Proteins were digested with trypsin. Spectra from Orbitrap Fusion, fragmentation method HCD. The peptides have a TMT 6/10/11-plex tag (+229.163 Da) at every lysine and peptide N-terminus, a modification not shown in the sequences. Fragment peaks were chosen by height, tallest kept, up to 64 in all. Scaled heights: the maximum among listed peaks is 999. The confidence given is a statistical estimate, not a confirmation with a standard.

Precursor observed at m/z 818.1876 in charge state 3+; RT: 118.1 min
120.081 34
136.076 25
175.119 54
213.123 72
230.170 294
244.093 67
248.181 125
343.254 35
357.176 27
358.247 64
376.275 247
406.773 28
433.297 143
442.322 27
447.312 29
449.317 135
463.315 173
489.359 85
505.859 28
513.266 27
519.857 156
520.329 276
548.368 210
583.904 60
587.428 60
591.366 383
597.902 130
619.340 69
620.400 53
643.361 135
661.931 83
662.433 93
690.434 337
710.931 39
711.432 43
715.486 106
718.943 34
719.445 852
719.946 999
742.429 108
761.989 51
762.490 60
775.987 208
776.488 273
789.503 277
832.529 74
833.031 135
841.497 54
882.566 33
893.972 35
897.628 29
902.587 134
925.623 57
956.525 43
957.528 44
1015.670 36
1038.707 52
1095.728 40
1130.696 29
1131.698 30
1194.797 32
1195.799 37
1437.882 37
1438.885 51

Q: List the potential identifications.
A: KQPIIGVQDIIVVASGK, 0.99

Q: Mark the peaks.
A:
ion	m/z
cleaved tag	230.170
int. QD	244.093
int. QDI	357.176
b2++	358.247
y1+	376.275
b3++	406.773
y2+	433.297
b4++	463.315
b5++	519.857
y3+	520.329
b6++	548.368
b1+	587.428
y4+	591.366
b7++	597.902
b8++	661.931
b8++ 13C	662.433
y5+	690.434
b9-NH3++	710.931
b9-NH3++ 13C	711.432
b2+	715.486
b9++	719.445
b9++ 13C	719.946
b10++	775.987
b10++ 13C	776.488
y6+	789.503
b11++	832.529
b11++ 13C	833.031
a4+	897.628
y7+	902.587
b4+	925.623
y8+	1015.670
b5+	1038.707
b6+	1095.728
y9+	1130.696
y9+ 13C	1131.698
b7+	1194.797
b7+ 13C	1195.799
b9+	1437.882
b9+ 13C	1438.885

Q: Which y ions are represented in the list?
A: y1, y2, y3, y4, y5, y6, y7, y8 and y9.